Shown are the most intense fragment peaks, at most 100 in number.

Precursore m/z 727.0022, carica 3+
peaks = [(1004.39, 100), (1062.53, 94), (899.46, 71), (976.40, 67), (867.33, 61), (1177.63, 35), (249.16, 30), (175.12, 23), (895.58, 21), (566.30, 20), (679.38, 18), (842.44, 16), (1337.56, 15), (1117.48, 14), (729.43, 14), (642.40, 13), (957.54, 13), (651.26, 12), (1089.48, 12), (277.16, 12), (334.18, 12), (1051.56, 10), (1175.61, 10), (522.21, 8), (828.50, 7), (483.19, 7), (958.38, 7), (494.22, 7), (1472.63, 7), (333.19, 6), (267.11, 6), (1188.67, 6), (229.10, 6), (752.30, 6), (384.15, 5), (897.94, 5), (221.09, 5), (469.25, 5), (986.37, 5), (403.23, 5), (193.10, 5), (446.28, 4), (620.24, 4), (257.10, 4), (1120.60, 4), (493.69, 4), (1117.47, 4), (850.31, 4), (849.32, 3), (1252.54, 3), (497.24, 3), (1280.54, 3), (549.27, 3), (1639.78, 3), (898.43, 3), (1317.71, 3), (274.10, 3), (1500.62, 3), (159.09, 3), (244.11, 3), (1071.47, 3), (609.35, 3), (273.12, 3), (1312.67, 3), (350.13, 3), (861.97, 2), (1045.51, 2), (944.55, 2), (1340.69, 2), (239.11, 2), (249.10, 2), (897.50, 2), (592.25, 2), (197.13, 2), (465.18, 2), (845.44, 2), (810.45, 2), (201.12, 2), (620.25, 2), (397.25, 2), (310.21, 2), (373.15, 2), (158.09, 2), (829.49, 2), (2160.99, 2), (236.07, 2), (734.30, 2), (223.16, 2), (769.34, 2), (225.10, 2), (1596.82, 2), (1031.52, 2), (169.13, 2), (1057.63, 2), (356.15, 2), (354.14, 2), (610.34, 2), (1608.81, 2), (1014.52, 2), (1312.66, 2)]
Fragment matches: y1 = 175.12 | y3 = 403.23 | y4 = 566.30 | y5 = 679.38 | y6 = 842.44 | y7 = 899.46 | y8 = 1062.53 | y9 = 1175.61 | y10 = 1312.67 | y14 2+ = 897.94 | b4 = 522.21 | b5 = 651.26 | b6 = 752.30 | b7 = 867.33 | b8 = 1004.39 | b9 = 1117.48 | b10 = 1280.54 | b11 = 1337.56 | b12 = 1500.62 | y1-NH3 = 158.09 | y2-NH3 = 273.12 | y4-NH3 = 549.27 | y8-NH3 = 1045.51 | y13-H2O = 1639.78 | b6-H2O = 734.30 | b7-H2O = 849.32 | b7-NH3 = 850.31 | b8-H2O 2+ = 493.69 | a4 = 494.22 | a8 = 976.40 | a9 = 1089.48 | a10 = 1252.54 | a12 = 1472.63 | YG-CO internal = 193.10 | YG internal = 221.09 | HE-CO internal = 239.11 | Q[Ammonia-loss]H internal = 249.10 | LY-CO internal = 249.16 | HE internal = 267.11 | LY internal = 277.16 | LYG internal = 334.18 | TDH internal = 354.14 | YGY internal = 384.15 | HETD internal = 483.19 | LYGY internal = 497.24
Best match: C[Carbamidomethyl]LQ[Ammonia-loss]HETDHLYGYLYIDR (fair, 65%) / another sequence or form (speculative, 35%)
Precursor neutral mass: 2177.985 Da

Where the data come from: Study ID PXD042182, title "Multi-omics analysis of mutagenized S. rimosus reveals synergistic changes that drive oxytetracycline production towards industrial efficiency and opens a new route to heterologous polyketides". In terms of species, the sample is from Streptomyces rimosus subsp. rimosus. The sample: material: cells. Proteolytic enzyme: trypsin. MS/MS acquired on Q Exactive HF. Multiply charged fragments may be listed at their singly charged m/z, since the data were charge-deconvoluted.